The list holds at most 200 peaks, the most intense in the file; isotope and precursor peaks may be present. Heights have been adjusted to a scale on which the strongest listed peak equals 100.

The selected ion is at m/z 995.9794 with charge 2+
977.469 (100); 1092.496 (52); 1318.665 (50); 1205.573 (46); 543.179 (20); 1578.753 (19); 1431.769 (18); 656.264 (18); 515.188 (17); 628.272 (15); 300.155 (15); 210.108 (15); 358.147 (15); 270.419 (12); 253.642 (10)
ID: SDNGWIIIDPMTATETAR
Estimated probability: 0.90
Elemental formula: C85H135N23O30S; Monoisotopic mass: 1989.9466 Da; Error: -1.2 ppm; Precursor neutral mass: 1989.944 Da
Marked peaks:
977.47  y9
1092.50  y10
1318.67  y12
1205.57  y11
543.18  b5-NH3
656.26  b6-NH3
358.15  internal-NGW

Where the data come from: The analysed material came from Trichoplax sp. H2. Sample details: material: whole animals. For digestion, trypsin was used. These are HCD spectra acquired on Q Exactive.